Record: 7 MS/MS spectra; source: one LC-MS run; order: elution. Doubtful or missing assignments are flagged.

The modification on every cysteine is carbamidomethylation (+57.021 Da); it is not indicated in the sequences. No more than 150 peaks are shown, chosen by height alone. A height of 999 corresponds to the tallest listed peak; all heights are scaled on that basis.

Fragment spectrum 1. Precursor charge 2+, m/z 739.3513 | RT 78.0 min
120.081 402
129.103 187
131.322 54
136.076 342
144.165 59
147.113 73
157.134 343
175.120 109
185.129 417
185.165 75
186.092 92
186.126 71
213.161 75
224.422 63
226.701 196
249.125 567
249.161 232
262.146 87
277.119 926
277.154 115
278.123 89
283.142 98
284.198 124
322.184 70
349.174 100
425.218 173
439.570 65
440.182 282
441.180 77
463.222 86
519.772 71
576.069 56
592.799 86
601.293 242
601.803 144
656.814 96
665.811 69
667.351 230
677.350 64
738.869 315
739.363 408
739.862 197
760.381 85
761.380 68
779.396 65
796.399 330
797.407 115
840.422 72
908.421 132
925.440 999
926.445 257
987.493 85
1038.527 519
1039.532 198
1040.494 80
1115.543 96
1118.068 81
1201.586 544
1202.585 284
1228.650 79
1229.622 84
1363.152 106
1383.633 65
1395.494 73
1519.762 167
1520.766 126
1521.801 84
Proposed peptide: FEYIEENKYSR
How sure: 0.99
PTMs: none
Calculated mass: 1476.6885 Da
Protein: Heterogeneous nuclear ribonucleoprotein U (HNRNPU, Q00839)
Protein positions: 258-268
Order not fixed by the main ion series: N7-K8
Matched peaks:
| m/z | ion |
|---|---|
| 925.440 | y7 |
| 277.119 | b2 |
| 249.125 | a2 |
| 1201.586 | y9 |
| 1038.527 | y8 |
| 120.081 | immonium F |
| 136.076 | immonium Y |
| 796.399 | y6 |
| 1202.585 | y9 isotope |
| 440.182 | b3 |
| 926.445 | y7 isotope |
| 601.293 | y9++ |
| 249.161 | YI-CO internal |
| 667.351 | y5 |
| 1039.532 | y8 isotope |
| 425.218 | y3 |
| 908.421 | y7-NH3 |
| 277.154 | YI internal |
| 797.407 | y6 isotope |
| 175.120 | y1 |
| 656.814 | y10-H2O++ |
| 278.123 | b2 isotope |
| 262.146 | y2 |
| 463.222 | y7++ |
| 519.772 | y8++ |
| 665.811 | y10++ |

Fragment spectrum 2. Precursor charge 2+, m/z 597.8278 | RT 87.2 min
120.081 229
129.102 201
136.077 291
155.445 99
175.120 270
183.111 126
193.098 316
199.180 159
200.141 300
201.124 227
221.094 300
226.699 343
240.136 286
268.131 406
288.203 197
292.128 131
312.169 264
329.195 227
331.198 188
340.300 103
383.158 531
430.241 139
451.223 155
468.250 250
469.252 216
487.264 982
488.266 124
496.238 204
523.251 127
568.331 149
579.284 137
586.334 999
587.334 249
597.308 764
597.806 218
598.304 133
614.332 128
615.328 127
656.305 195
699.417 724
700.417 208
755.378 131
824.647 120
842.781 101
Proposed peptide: N[Ammonia-loss]GIDILVGTPGR
How sure: 0.70
Matched peaks:
| m/z | ion |
|---|---|
| 586.334 | y6 |
| 487.264 | y5 |
| 699.417 | y7 |
| 383.158 | b4 |
| 268.131 | b3 |
| 240.136 | a3 |
| 175.120 | y1 |
| 312.169 | y3-NH3 |
| 468.250 | a5 |
| 587.334 | y6 isotope |
| 329.195 | y3 |
| 700.417 | y7 isotope |
| 496.238 | b5 |
| 430.241 | y4 |
| 488.266 | y5 isotope |

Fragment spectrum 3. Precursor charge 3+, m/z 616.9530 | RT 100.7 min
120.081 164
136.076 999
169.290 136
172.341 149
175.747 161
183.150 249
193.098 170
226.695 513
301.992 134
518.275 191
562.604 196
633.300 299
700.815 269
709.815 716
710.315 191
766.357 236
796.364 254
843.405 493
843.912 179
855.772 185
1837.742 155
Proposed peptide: YGPIADVSIVYDQQSR plus a calcium ion in place of two protons (+37.947 Da), site not determined
How sure: 0.40
Matched peaks:
| m/z | ion |
|---|---|
| 136.076 | immonium Y |
| 709.815 | y12++ |
| 843.405 | y15++ |
| 633.300 | y5 |
| 700.815 | y12-H2O++ |
| 796.364 | y6 |
| 766.357 | y13++ |
| 562.604 | y15+++ |
| 710.315 | y12++ isotope |
| 518.275 | y4 |
| 843.912 | y15++ isotope |
| 193.098 | a2 |

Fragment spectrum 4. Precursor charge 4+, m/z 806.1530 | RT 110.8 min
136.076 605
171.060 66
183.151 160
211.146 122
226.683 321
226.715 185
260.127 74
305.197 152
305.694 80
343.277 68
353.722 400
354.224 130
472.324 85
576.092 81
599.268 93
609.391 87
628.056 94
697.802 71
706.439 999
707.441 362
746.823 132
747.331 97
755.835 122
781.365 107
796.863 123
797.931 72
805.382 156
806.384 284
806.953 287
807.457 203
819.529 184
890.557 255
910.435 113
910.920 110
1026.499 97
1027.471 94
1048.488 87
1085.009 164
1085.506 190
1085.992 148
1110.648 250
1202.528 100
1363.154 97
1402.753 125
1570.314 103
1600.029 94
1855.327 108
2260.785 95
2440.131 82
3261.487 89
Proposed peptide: TTGIVM[Oxidation]DSGDGVTHTVPIYEGYALPHAILR, carrying a sodium ion in place of a proton (+21.982 Da) at an undetermined site
How sure: 0.40
Matched peaks:
| m/z | ion |
|---|---|
| 706.439 | y6 |
| 136.076 | immonium Y |
| 353.722 | y6++ |
| 707.441 | y6 isotope |
| 890.557 | y8 |
| 1110.648 | y10 |
| 1085.506 | b21++ isotope |
| 819.529 | y7 |
| 1085.009 | b21++ |
| 183.151 | PI-CO internal |
| 305.197 | y5++ |
| 746.823 | b15-H2O++ |
| 354.224 | y6++ isotope |
| 1402.753 | y12 |
| 755.835 | b15++ |
| 211.146 | PI internal |
| 910.435 | b18++ |
| 747.331 | b15-H2O++ isotope |
| 609.391 | y5 |
| 472.324 | y4 |
| 260.127 | b3 |
| 797.931 | y14-H2O++ |

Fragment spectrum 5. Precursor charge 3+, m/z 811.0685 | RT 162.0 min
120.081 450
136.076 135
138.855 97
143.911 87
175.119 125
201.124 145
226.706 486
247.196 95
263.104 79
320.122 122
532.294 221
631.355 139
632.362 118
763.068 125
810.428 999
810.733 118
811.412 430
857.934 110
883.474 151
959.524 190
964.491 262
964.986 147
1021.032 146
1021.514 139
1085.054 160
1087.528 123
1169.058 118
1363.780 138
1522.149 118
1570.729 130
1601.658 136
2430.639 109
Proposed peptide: FDGALNVDLTEFQTNLVPYPR, carrying a sodium ion in place of a proton (+21.982 Da) at an undetermined site
How sure: 0.40
Matched peaks:
| m/z | ion |
|---|---|
| 120.081 | immonium F |
| 964.491 | y16++ |
| 532.294 | y4 |
| 959.524 | y8 |
| 1085.054 | y19++ |
| 964.986 | y16++ isotope |
| 1021.032 | y17++ |
| 631.355 | y5 |
| 136.076 | immonium Y |
| 175.119 | y1 |
| 320.122 | b3 |
| 632.362 | y5 isotope |
| 857.934 | y14++ |
| 263.104 | b2 |

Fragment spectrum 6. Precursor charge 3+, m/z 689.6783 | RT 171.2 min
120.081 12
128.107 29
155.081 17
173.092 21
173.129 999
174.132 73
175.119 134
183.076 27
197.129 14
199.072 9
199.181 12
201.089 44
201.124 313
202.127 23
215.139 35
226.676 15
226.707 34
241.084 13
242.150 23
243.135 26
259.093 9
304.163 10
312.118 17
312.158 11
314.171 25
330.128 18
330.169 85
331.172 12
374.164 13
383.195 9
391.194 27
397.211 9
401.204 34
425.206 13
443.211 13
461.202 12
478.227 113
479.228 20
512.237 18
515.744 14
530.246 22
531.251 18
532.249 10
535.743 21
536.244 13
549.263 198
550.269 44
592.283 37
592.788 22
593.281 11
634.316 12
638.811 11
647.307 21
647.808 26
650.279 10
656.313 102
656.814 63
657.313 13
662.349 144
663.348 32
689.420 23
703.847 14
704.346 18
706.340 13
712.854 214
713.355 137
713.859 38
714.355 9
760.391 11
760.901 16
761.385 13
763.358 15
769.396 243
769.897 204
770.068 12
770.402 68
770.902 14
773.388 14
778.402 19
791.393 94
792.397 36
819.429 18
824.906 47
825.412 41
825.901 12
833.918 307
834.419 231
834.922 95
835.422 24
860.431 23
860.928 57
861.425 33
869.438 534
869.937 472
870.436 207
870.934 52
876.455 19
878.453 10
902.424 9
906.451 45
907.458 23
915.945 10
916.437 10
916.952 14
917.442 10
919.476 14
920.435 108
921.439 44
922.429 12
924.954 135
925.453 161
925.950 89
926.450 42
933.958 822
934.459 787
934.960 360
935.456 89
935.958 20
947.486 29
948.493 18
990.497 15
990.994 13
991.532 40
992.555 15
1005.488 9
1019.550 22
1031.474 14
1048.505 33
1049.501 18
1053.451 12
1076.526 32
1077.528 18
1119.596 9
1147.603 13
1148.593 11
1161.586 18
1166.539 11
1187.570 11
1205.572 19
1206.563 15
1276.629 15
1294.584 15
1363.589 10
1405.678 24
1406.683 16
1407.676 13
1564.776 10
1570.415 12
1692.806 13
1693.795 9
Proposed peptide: none found

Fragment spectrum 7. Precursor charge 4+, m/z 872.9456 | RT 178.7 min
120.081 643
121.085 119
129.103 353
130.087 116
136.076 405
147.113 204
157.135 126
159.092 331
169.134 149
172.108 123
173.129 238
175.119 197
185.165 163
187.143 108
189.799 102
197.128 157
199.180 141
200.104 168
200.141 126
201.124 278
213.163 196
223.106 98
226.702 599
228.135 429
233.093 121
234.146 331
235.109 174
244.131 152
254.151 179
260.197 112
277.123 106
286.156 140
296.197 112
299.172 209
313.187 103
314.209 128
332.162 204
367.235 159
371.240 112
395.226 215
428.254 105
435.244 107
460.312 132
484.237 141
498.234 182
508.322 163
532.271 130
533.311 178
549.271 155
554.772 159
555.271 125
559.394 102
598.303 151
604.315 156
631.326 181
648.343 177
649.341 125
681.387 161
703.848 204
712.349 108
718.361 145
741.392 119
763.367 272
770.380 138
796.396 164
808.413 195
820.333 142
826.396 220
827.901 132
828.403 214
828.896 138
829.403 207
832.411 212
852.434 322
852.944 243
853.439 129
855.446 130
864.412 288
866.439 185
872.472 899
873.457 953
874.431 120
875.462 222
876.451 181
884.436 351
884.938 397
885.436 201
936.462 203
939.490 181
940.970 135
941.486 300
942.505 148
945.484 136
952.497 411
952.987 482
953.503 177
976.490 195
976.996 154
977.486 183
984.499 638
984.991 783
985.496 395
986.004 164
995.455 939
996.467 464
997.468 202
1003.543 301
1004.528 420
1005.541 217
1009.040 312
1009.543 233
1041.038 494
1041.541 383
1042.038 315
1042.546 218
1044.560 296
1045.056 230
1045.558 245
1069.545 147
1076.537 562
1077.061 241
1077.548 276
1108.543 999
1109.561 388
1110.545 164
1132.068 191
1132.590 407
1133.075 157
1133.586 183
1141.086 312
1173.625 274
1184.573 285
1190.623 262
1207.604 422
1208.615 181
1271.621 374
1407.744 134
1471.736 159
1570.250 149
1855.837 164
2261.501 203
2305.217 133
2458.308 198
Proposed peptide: FSADKVDTMIVQAISLLDDLDKELNNYIM[Oxidation]R selected as M+2
How sure: 0.98
PTMs: oxidation on M29
Calculated mass: 3485.7422 Da
Protein: Nucleolar protein 58 (NOP58, Q9Y2X3)
Protein positions: 153-182
Order not fixed by the main ion series: F1-S2, A3-K5, D19-E23, I28-M29
Matched peaks:
| m/z | ion |
|---|---|
| 1108.543 | b10 |
| 995.455 | b9 |
| 120.081 | immonium F |
| 984.499 | y16++ |
| 1076.537 | y18++ |
| 1041.038 | y17++ |
| 996.467 | b9 isotope |
| 1207.604 | b11 |
| 952.497 | y16-CH4SO++ |
| 136.076 | immonium Y |
| 884.938 | y14++ isotope |
| 1041.541 | y17++ isotope |
| 884.436 | y14++ |
| 852.434 | y14-CH4SO++ |
| 1042.038 | y17++ 2nd isotope |
| 1009.040 | y17-CH4SO++ |
| 1044.560 | y18-CH4SO++ |
| 864.412 | b8 |
| 763.367 | b7 |
| 1045.558 | y18-CH4SO++ 2nd isotope |
| 1009.543 | y17-CH4SO++ isotope |
| 1045.056 | y18-CH4SO++ isotope |
| 826.396 | y6 |
| 1042.546 | y17++ 3rd isotope |
| 828.403 | y13++ isotope |
| 299.172 | VQA internal |
| 703.848 | b13++ |
| 997.468 | b9 2nd isotope |
| 885.436 | y14++ 2nd isotope |
| 175.119 | y1 |
| 1132.068 | y19-NH3++ |
| 498.234 | b9++ |
| 1208.615 | b11 isotope |
| 939.490 | y7 |
| 648.343 | b6 |
| 235.109 | b2 |
| 554.772 | b10++ |
| 604.315 | b11++ |
| 549.271 | b5 |
| 598.303 | y4 |
| 770.380 | y12++ |
| 940.970 | y15++ |
| 827.901 | y13++ |
| 314.209 | ISL internal |
| 555.271 | b10++ isotope |
| 649.341 | b6 isotope |
| 121.085 | immonium F isotope |
| 296.197 | ISL-H2O internal |
| 371.240 | y3-CH4SO |
| 712.349 | y5 |
| 435.244 | y3 |
| 313.187 | QAI internal |

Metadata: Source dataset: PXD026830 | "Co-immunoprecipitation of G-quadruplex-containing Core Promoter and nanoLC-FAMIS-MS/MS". Sample organism: Homo sapiens. The study asks how G-quadruplex structures in core promoter DNA influence transcription by identifying nuclear proteins that bind a biotin-labeled G4-forming core promoter DNA. Pull-downs with HEK293T nuclear extract were done with or without the G4-stabilizing ligand TMPyP4 (20 µM). Experimental condition: strain: HEK293T; material: nuclear extract; extract: pull-down with biotinylated G4-containing core promoter DNA; treatment: TMPyP4; dose: 20 µM. enzyme=trypsin. Fragmentation was carried out by HCD, with Orbitrap Exploris 480 as the instrument.